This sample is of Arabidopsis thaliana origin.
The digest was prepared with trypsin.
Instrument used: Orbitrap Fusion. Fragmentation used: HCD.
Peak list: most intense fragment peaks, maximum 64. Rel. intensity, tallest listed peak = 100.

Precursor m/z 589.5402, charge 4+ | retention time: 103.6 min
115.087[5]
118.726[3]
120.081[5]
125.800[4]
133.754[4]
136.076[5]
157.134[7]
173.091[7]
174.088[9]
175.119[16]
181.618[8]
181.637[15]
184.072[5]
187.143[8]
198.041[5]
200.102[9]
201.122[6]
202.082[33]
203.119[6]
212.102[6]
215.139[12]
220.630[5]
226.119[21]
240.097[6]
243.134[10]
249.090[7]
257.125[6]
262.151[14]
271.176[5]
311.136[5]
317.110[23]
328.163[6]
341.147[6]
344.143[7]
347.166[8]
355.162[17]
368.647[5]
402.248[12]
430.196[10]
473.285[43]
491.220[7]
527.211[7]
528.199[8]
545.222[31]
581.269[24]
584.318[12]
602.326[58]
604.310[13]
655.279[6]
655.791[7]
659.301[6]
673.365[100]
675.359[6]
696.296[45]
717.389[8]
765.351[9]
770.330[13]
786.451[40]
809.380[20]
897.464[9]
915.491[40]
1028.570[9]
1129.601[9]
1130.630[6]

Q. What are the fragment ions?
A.
174.088 a2
175.119 y1
184.072 b2-H2O
187.143 internal-TL-CO
200.102 internal-AQ
202.082 b2
215.139 internal-TL
226.119 internal-PQ
243.134 internal-LE
257.125 internal-QQ
271.176 y2-NH3
317.110 b3
328.163 internal-AQQ
341.147 internal-DPQ
344.143 internal-DID
355.162 internal-PQE
402.248 y3
430.196 b4
473.285 y4
527.211 b5-H2O
528.199 b5-NH3
545.222 b5
584.318 y5-H2O
602.326 y5
673.365 y6
770.330 b7
786.451 y7
915.491 y8
1028.570 y9

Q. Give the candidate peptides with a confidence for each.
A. NSDIDPQEAQQTLEIAEANLR
Probability: 0.99

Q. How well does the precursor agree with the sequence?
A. The theoretical value, m/z 589.5410, yields a relative error of -1.4 ppm.